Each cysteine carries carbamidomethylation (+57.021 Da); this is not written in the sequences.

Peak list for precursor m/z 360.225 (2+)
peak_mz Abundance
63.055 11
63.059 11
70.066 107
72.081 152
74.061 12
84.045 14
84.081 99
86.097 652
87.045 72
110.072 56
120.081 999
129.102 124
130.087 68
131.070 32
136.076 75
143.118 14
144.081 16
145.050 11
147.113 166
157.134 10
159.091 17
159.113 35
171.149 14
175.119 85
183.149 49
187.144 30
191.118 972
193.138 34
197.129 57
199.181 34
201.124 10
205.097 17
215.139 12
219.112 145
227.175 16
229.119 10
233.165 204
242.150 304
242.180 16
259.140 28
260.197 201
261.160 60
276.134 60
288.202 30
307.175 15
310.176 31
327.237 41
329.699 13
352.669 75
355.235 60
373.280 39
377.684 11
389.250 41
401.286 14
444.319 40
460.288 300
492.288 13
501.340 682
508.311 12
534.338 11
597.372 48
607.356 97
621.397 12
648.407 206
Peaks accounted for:
147.113,y1
260.197,y2
373.280,y3
444.319,y4
501.340,y5
648.407,y6
219.112,b2
276.134,b3
129.102,y1-H2O
130.087,y1-NH3
191.118,a2
199.181,int(LL-CO)
205.097,int(FG)
227.175,int(LL)
242.150,int(GAL)
355.235,int(GALL)
84.081,imm K-NH3
86.097,imm L/I
120.081,imm F
Sequence: AFGALLK
P(correct): 99%
Formula: C35H58N8O8; Monoisotopic mass: 718.4378 Da; Intensity explained: 71%; Bonds covered: 6 of 6; Measured neutral mass: 718.435 Da; Order not shown by the fragments: none

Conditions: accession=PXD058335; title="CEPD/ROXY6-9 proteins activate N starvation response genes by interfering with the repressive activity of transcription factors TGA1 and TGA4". The sample was obtained from Arabidopsis thaliana. Sample conditions: strain: Col-0; material: root; treatment: biotin 150 µM, 1 h; extract: streptavidin pull-down of biotinylated proteins. Protein cleavage by trypsin. Instrument of acquisition: Q Exactive HF. Where isotope peaks gave a fragment's charge, it was converted to its singly charged m/z.